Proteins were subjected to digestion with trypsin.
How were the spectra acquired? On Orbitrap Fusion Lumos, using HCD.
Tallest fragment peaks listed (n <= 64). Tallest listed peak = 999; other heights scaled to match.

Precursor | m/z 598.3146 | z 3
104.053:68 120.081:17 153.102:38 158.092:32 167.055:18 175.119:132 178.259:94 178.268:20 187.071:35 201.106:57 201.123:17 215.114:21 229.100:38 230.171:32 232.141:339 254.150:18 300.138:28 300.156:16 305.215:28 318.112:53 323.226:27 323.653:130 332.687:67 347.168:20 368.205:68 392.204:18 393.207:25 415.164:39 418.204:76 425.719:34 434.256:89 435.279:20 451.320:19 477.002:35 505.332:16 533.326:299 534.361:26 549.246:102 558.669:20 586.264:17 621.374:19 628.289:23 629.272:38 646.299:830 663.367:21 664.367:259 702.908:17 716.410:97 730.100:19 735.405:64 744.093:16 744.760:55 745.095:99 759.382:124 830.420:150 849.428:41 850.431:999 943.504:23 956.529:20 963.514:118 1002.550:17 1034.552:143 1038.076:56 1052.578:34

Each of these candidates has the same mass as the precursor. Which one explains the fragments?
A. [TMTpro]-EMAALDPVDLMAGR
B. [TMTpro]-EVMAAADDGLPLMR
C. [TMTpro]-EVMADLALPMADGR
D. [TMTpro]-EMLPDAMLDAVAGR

C
The counts of b and y ions that match are 3 for A, 5 for B, 17 for C and 3 for D.

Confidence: firm, 99%
Fragment ions: 175.119 -> y(1), 232.141 -> y(2), 347.168 -> y(3), 418.204 -> y(4), 549.246 -> y(5), 646.299 -> y(6), 323.653 -> y(6)^2, 759.382 -> y(7), 830.420 -> y(8), 943.504 -> y(9), 434.256 -> b(1), 533.326 -> b(2), 664.367 -> b(3), 735.405 -> b(4), 850.431 -> b(5), 963.514 -> b(6), 1034.552 -> b(7), 158.092 -> y(1)-NH3, 215.114 -> y(2)-NH3, 628.289 -> y(6)-H2O, 629.272 -> y(6)-NH3, 505.332 -> a(2), 187.071 -> int. AD, 201.106 -> int. PM-CO, 229.100 -> int. PM, 300.138 -> int. PMA, 300.156 -> int. ADL, 318.112 -> int. MAD, 415.164 -> int. PMAD, 104.053 -> imm(M), 305.215 -> tag ion